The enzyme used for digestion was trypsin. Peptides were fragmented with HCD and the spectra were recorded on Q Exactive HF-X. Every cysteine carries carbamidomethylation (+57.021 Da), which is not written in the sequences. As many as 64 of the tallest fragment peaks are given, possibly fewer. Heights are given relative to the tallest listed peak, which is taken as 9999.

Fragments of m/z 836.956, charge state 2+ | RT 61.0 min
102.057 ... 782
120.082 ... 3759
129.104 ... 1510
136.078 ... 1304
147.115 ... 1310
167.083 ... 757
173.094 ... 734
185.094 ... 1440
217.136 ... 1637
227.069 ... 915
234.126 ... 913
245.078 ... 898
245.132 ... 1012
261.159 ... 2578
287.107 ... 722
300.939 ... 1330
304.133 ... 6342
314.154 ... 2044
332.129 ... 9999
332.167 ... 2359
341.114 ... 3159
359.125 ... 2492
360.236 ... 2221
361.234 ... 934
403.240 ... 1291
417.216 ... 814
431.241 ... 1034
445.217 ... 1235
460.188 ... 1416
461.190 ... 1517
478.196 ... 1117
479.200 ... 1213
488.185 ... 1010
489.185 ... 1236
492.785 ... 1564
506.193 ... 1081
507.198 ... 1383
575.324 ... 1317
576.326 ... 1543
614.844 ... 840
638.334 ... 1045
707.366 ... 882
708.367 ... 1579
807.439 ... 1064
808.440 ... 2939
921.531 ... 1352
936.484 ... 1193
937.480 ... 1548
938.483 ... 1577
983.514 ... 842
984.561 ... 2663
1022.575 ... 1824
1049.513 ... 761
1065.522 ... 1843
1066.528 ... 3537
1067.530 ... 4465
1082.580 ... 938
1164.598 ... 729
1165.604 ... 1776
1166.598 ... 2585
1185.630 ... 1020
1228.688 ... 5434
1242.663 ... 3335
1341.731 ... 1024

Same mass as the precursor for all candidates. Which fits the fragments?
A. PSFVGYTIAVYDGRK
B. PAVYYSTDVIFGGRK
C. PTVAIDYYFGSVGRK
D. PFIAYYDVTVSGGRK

PSFVGYTIAVYDGRK, listed as A.

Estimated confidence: 90%
Marked peaks: [(120.08, "immonium F"), (129.10, "y(1)-18"), (136.08, "immonium Y"), (147.12, "y(1)"), (167.08, "b(2)-18"), (185.09, "b(2)"), (314.15, "b(3)-18"), (332.17, "b(3)"), (360.24, "y(3)"), (638.33, "y(5)"), (808.44, "y(7)"), (921.53, "y(8)"), (1022.58, "y(9)"), (1185.63, "y(10)"), (1242.66, "y(11)"), (1341.73, "y(12)")]